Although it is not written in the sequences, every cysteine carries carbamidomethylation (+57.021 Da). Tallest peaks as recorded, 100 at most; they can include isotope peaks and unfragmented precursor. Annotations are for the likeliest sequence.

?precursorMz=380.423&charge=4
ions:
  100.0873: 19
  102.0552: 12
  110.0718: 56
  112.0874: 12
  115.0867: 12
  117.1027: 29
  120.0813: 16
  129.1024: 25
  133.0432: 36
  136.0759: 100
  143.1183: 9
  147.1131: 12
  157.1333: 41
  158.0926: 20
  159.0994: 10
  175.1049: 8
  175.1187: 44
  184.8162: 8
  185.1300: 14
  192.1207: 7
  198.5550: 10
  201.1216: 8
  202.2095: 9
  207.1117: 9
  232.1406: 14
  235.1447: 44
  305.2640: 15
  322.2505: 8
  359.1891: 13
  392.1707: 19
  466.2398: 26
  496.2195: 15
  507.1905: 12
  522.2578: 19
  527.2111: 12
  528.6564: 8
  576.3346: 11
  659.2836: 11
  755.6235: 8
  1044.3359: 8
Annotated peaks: 175.1187 y1; 232.1406 y2; 392.1707 y3; 527.2111 b4; 158.0926 y1-NH3; 110.0718 Imm-H; 112.0874 Imm-R-NH3; 133.0432 Imm-C(cam)
Peptide: HHDHLVCLDCGR
ID confidence: about even
Runners-up: HHDHLVCIDCGR (about even)

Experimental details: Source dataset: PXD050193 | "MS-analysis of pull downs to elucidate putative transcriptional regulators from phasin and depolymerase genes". Biological source: Cupriavidus necator H16. Experimental condition: strain: Re2058/pCB113 (derived from H16); material: promoter pull-down eluate from crude protein extract; medium: mineral salts medium with canola oil and urea; treatment: promoter DNA pull-down. Digest: trypsin. Instrument = Q Exactive HF. Peaks come from MaxQuant's processed lists, in which most multiply charged fragments are given as 1+.